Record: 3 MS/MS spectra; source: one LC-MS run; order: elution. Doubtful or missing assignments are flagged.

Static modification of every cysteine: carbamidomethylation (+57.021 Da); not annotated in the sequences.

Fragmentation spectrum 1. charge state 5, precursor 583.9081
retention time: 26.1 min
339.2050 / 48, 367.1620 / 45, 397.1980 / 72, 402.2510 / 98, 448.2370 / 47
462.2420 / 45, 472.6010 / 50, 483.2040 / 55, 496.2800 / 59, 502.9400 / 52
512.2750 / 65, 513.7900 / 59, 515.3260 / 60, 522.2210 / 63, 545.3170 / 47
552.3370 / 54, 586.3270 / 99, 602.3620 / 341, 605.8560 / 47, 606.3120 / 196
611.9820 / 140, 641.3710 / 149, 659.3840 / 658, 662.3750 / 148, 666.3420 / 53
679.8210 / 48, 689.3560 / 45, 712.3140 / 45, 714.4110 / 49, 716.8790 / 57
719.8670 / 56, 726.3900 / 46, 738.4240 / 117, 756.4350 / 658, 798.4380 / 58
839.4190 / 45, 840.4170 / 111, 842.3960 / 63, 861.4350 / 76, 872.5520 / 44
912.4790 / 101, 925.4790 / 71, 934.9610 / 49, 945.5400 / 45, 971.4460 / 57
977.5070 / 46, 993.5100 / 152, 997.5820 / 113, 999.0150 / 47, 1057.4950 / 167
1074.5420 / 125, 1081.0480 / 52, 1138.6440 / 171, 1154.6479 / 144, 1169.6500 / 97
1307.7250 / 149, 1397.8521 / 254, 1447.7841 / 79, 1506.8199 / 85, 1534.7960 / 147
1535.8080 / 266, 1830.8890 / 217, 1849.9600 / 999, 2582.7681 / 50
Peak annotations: internal PLQ at 339.21 | y3 at 402.25 | b8-17^2 at 448.24 | b13^3 at 512.28 | y4 at 515.33 | y5 at 602.36 | y6-18 at 641.37 | y6 at 659.38 | b17^3 at 666.34 | y7-18 at 738.42 | y7 at 756.44 | b7 at 798.44 | b8 at 912.48 | b16^2 at 925.48 | y17-18^2 at 993.51 | b17^2 at 999.02 | b10 at 1138.64 | a13 at 1506.82 | b13 at 1534.80 | b13+i at 1535.81 | b16 at 1849.96
Top hit: KGPLQHHNLLVCHVTDFYPGSIQVR
Probability correct: 90%
PTMs: only the fixed ones; Calculated monoisotopic mass: 2914.5025 Da; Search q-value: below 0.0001; Residues the ladder does not order: K1-H7, V11-H13, V14-D16, Q23-R25

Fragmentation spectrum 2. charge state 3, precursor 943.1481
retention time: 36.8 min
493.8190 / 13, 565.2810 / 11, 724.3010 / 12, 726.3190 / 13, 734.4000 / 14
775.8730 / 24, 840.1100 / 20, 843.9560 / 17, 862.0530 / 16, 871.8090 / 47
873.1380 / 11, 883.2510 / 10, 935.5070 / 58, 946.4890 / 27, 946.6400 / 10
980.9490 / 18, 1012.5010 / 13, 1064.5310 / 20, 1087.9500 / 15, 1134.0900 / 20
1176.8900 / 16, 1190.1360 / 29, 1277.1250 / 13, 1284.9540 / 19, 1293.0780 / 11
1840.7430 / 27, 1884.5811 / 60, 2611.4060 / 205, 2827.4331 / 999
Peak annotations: y8^2 at 493.82 | b6 at 724.30 | b21^2 at 1277.13 | y21 at 2611.41 | prec at 2827.43
Top hit: TDPHLCDFLETHFLDEEVKLIKK
Probability correct: 60%

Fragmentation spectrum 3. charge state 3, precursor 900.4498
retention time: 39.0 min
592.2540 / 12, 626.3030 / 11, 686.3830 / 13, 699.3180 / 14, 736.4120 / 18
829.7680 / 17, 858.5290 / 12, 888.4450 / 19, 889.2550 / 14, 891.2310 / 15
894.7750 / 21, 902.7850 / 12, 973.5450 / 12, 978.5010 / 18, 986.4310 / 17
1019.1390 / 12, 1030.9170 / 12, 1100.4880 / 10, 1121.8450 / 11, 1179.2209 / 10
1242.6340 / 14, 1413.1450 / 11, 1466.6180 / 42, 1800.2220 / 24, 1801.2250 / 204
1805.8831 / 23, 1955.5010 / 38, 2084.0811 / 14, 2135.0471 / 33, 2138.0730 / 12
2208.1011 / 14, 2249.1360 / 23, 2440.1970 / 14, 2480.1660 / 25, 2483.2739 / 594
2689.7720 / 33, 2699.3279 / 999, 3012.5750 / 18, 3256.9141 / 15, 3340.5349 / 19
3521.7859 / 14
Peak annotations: y12^2 at 736.41 | y7 at 858.53 | prec-17^3 at 894.78 | y8 at 973.55 | b12 at 1466.62 | y18 at 2249.14 | b20 at 2440.20 | y20 at 2483.27 | prec at 2699.33
Top hit: TDPHLCDFLETHFLDEEVKLIK
Probability correct: 90%
PTMs: only the fixed ones; Calculated monoisotopic mass: 2698.3313 Da; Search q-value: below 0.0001; Residues the ladder does not order: T1-D2, P3-H4, L5-E10, T11-H12, F13-L14, E16-L20, I21-K22

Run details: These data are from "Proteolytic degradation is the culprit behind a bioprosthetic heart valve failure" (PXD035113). The sample material stems from Homo sapiens. The protease used was trypsin. Acquisition was done on maXis.